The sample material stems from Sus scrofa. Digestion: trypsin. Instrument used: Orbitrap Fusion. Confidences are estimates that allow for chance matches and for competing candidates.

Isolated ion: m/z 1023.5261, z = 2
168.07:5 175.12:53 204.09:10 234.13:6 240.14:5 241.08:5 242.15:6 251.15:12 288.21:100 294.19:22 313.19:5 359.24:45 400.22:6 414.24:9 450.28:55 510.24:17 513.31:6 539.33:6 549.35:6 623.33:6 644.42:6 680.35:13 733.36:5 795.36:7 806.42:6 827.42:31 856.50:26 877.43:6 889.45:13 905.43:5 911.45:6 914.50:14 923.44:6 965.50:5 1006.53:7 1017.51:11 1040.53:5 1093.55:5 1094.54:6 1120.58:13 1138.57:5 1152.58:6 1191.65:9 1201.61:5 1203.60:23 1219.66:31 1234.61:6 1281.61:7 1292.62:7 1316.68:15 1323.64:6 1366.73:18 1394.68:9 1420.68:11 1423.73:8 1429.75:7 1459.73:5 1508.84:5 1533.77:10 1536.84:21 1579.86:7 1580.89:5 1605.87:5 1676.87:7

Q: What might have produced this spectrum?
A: ITQAVLGAHDGGVFGLC(+47.98)ALR 0.90

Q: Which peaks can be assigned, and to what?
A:
- 288.21: y2
- 175.12: y1
- 359.24: y3
- 827.42: y7
- 1219.66: b13
- 1536.84: b16
- 1366.73: b14
- 510.24: y4
- 1120.58: b12
- 680.35: y6
- 1420.68: y14
- 1533.77: y15
- 414.24: b4
- 1292.62: y12
- 513.31: b5
- 623.33: y5
- 400.22: int(TQAV)
- 242.15: int(LGA)
- 1508.84: a16
- 1040.53: y10

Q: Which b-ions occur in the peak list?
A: b4, b5, b12, b13, b14 and b16.

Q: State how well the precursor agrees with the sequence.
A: Calculated m/z: 1023.5255; error: +0.6 ppm.

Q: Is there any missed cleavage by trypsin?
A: It has none.

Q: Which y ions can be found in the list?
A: y1, y2, y3, y4, y5, y6, y7, y10, y12, y14 and y15.